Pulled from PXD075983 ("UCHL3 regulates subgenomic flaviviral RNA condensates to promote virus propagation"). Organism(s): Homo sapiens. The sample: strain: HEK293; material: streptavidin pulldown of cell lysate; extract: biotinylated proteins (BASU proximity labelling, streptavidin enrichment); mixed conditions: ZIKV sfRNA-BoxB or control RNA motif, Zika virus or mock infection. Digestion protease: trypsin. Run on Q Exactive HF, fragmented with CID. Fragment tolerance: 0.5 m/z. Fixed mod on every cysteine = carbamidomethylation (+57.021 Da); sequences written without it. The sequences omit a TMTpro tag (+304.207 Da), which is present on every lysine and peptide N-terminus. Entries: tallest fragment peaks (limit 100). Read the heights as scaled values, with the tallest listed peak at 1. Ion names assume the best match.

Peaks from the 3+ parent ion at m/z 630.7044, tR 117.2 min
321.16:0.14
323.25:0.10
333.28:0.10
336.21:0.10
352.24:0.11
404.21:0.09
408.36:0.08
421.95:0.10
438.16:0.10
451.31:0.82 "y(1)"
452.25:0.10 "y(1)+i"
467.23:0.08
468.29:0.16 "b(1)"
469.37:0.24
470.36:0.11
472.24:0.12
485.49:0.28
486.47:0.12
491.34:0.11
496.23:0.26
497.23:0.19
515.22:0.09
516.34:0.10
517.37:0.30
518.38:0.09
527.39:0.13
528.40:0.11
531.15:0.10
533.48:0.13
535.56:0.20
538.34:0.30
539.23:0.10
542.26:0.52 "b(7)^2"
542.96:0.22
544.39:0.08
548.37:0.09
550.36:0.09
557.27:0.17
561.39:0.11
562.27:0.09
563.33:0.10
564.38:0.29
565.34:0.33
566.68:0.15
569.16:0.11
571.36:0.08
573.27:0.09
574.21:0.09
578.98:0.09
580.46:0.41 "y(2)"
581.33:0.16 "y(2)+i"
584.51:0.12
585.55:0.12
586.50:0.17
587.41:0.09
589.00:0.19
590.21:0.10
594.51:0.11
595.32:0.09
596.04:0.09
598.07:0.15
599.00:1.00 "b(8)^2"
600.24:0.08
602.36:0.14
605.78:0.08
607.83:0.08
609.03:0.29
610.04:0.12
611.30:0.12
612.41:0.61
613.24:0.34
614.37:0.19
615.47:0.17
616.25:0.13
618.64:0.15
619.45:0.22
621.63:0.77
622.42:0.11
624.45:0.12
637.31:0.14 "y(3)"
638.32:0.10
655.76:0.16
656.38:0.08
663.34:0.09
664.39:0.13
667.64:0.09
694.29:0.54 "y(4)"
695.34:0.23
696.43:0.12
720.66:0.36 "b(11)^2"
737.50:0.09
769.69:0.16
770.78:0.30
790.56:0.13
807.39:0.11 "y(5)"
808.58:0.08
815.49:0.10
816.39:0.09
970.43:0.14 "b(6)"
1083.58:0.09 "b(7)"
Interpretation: YGLGFQIIGGEK
Assignment confidence: almost certain, 99%
Molecular formula: C76[13C]14H142N16[15N]4O23 | Precursor mass error: +0.3 ppm | Matched intensity: 26% | From protein: Tyrosine-protein phosphatase non-receptor type 13 (PTPN13, Q12923) | Protein positions: 1102-1113 | Organism: Homo sapiens | Measured neutral mass: 1889.091 Da | Residues whose order the peaks leave open: G2-Q6